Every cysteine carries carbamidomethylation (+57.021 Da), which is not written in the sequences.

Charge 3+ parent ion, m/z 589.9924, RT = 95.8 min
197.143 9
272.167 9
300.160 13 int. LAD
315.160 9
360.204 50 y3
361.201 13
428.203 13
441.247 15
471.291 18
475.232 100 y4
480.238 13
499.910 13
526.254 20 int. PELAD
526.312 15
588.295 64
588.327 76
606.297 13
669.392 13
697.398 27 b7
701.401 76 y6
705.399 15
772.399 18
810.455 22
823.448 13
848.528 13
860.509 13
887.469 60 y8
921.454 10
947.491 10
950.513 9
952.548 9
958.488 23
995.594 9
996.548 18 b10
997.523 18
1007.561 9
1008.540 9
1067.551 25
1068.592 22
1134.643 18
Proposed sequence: LKGTAPELADALLDQGR
Estimated confidence: near certain, 99%
Formula: C76H130N22O26; Calculated monoisotopic mass: 1766.9527 Da; Mass error: +1.5 ppm; Protein's organism: Fasciola hepatica; Measured neutral mass: 1766.955 Da; Order not shown by the fragments: L1-E7, L8-A9, Q15-R17

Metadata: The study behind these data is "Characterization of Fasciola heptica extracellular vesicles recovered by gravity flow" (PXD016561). Sampled organism(s): Fasciola hepatica. Proteins were digested with trypsin.